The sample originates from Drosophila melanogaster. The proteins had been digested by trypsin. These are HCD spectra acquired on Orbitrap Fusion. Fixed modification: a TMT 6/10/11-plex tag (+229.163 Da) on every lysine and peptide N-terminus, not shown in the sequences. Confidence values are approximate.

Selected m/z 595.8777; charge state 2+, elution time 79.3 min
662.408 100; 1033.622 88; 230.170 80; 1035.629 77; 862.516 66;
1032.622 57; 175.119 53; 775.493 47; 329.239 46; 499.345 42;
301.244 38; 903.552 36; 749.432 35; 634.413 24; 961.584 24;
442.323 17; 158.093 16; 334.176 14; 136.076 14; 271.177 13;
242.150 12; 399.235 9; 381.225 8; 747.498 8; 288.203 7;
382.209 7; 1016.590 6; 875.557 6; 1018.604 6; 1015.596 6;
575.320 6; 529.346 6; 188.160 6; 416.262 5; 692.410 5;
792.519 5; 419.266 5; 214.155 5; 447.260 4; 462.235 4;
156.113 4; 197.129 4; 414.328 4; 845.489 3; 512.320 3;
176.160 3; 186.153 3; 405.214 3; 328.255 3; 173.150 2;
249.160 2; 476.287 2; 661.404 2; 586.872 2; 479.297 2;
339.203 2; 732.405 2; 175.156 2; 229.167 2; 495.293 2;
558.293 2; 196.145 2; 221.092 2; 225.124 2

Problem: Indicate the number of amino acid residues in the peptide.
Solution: It has 8 residues.

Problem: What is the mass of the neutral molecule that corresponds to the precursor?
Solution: Computed: 1189.741 Da. Method: (m/z − 1.00728) × 2.

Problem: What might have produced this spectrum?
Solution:
1. VLGYIQIR	confident, 99%

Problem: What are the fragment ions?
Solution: immonium Y (136.076) | y1-NH3 (158.093) | y1 (175.119) | int IQ-CO (214.155) | int GY (221.092) | whole tag (230.170) | int IQ (242.150) | y2-NH3 (271.177) | y2 (288.203) | a1 (301.244) | b1 (329.239) | int LGY (334.176) | y3-NH3 (399.235) | int YIQ (405.214) | a2 (414.328) | y3 (416.262) | b2 (442.323) | int LGYI (447.260) | int GYIQ (462.235) | b3 (499.345) | y4-NH3 (512.320) | y4 (529.346) | parent-H2O++ (586.872) | a4 (634.413) | b4 (662.408) | y5 (692.410) | y6-NH3 (732.405) | a5 (747.498) | y6 (749.432) | b5 (775.493) | y7-NH3 (845.489) | y7 (862.516) | a6 (875.557) | b6 (903.552)

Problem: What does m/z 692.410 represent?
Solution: m/z 692.410 is labelled y5, which refers to the last 5 residues (YIQIR), charge 1+.